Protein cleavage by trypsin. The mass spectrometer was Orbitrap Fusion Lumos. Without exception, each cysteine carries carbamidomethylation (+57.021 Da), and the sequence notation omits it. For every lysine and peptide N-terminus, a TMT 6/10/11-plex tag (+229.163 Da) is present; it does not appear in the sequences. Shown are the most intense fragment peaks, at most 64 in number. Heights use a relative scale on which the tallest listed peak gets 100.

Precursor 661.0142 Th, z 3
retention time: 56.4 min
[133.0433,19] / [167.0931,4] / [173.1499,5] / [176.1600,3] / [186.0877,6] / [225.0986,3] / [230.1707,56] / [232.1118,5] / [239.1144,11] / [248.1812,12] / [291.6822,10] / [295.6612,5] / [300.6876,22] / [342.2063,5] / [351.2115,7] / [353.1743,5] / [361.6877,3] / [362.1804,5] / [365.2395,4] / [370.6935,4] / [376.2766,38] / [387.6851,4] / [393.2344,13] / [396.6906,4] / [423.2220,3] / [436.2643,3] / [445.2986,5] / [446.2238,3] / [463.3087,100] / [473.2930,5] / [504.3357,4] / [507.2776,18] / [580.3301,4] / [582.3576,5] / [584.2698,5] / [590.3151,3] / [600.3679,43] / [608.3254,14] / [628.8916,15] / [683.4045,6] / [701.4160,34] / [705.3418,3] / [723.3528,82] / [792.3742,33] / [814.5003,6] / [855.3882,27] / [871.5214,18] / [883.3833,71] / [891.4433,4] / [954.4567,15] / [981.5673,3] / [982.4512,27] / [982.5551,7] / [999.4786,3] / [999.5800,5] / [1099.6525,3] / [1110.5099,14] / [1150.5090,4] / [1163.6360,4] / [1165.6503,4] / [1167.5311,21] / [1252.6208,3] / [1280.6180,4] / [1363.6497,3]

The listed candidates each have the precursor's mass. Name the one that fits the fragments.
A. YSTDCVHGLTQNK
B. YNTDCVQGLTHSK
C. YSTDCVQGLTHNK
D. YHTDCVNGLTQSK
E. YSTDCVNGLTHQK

Answer: B, YNTDCVQGLTHSK.

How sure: near certain
Annotation:
- immonium C(cam), 133.0433
- int QG, 186.0877
- int HS, 225.0986
- intact tag, 230.1707
- int TH, 239.1144
- y3-18^2, 291.6822
- y3^2, 300.6876
- y4-18^2, 342.2063
- y4^2, 351.2115
- a1, 365.2395
- y1, 376.2766
- b1, 393.2344
- y6^2, 436.2643
- y2-18, 445.2986
- y2, 463.3087
- b2, 507.2776
- a3, 580.3301
- y3-18, 582.3576
- b3-18, 590.3151
- y3, 600.3679
- b3, 608.3254
- y4-18, 683.4045
- y4, 701.4160
- b4-18, 705.3418
- b4, 723.3528
- y5, 814.5003
- a5, 855.3882
- y6, 871.5214
- b5, 883.3833
- a6, 954.4567
- y7-18, 981.5673
- b6, 982.4512
- y7-17, 982.5551
- y7, 999.5800
- b7, 1110.5099
- b8-17, 1150.5090
- b8, 1167.5311
- a9, 1252.6208
- b9, 1280.6180
- b10-18, 1363.6497